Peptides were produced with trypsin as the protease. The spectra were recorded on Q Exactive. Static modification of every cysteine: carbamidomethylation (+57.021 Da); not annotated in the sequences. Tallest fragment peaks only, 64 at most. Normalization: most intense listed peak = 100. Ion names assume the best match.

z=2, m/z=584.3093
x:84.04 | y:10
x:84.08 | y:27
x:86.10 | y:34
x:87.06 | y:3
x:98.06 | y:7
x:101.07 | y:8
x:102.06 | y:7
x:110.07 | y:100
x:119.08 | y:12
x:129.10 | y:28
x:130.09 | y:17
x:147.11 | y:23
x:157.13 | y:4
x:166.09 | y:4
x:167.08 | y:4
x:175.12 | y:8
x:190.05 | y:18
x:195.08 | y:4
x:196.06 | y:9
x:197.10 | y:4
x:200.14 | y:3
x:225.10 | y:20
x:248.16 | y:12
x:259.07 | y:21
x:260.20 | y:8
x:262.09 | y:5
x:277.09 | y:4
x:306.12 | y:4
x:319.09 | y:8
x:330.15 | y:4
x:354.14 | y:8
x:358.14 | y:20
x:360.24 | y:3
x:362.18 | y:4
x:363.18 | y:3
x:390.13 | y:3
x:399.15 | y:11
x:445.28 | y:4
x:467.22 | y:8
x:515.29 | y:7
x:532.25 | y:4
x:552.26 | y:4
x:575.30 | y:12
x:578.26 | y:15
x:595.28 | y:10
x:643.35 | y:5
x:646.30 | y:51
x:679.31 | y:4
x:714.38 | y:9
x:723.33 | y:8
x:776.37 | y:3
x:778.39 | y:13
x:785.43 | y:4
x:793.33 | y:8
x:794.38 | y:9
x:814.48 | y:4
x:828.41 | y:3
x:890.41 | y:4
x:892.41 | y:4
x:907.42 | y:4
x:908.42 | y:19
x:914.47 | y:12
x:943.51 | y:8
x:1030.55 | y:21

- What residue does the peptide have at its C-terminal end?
  K, that is, lysine.

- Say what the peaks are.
  - y1 +K, 147.11
- y2 +I, 260.20
- y4 +AN, 445.28
- y7 +IQQ, 814.48
- y8 +E, 943.51
- y9 +S, 1030.55
- b2 +HS, 225.10
- b3 +E, 354.14
- b4 +I, 467.22
- b5 +Q, 595.28
- b6 +Q, 723.33
- b6^2+, 362.18
- b7 +A, 794.38
- b8 +N, 908.42
- y1-H2O, 129.10
- y1-NH3, 130.09
- b5-NH3, 578.26
- b7-H2O, 776.37
- b8-H2O, 890.41
- a2, 197.10
- precursor-H2O^2+, 575.30
- immonium E-H2O, 84.04
- immonium K-NH3, 84.08
- immonium L/I, 86.10
- immonium N, 87.06
- immonium Q, 101.07
- immonium E, 102.06
- immonium H, 110.07

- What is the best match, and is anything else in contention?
  1. HSEIQQANIK, high

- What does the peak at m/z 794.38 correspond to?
  Ion: b7. m/z: 794.38. Corresponds to the first 7 residues (HSEIQQA), charge 1+.